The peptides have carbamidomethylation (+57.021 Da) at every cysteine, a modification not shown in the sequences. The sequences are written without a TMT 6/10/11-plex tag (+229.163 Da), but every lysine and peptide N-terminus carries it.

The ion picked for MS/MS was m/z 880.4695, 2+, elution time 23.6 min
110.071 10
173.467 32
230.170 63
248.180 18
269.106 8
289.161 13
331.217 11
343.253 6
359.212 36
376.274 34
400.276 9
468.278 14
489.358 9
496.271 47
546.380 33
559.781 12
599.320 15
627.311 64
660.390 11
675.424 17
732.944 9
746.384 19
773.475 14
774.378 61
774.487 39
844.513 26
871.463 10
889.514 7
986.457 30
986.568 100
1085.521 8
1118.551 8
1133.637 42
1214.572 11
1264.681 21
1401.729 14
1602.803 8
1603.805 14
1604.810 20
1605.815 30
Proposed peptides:
  EHMFPDVEGLK | 0.90
Calculated monoisotopic mass: 1758.9380 Da | Matched intensity: 76% | Protein match: glutaryl-CoA dehydrogenase (ETF) (CTHT_0016680, G0S2B8) | Position in protein: 266-276 | Protein's organism: Chaetomium thermophilum | Measured neutral mass: 1758.924 Da | Order not shown by the fragments: none
Annotation:
110.071 10 imm H
173.467 32 none
230.170 63 whole tag
248.180 18 none
269.106 8 HM internal
289.161 13 none
331.217 11 a1
343.253 6 none
359.212 36 b1
376.274 34 y1
400.276 9 none
468.278 14 a2
489.358 9 y2
496.271 47 b2
546.380 33 y3
559.781 12 none
599.320 15 a3
627.311 64 b3
660.390 11 none
675.424 17 y4
732.944 9 none
746.384 19 a4
773.475 14 none
774.378 61 b4
774.487 39 y5
844.513 26 none
871.463 10 parent-H2O²⁺
889.514 7 y6
986.457 30 b6
986.568 100 y7
1085.521 8 b7
1118.551 8 none
1133.637 42 y8
1214.572 11 b8
1264.681 21 y9
1401.729 14 y10
1602.803 8 none
1603.805 14 none
1604.810 20 none
1605.815 30 none

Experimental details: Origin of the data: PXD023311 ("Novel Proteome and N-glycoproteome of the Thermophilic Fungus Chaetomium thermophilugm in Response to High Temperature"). The origin of the sample is Thermochaetoides thermophila. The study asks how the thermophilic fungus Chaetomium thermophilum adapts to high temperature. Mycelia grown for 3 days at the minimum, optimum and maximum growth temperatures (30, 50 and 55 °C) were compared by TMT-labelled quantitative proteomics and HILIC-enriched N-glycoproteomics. Sample details: strain: CGMCC 3.17990; material: mycelium; medium: CCM medium; time: 3 days growth; temperature: 30, 50 and 55 °C mixed in one TMT set; fraction: 15. The proteins had been digested by trypsin. Recorded with HCD fragmentation (instrument: Q Exactive Plus).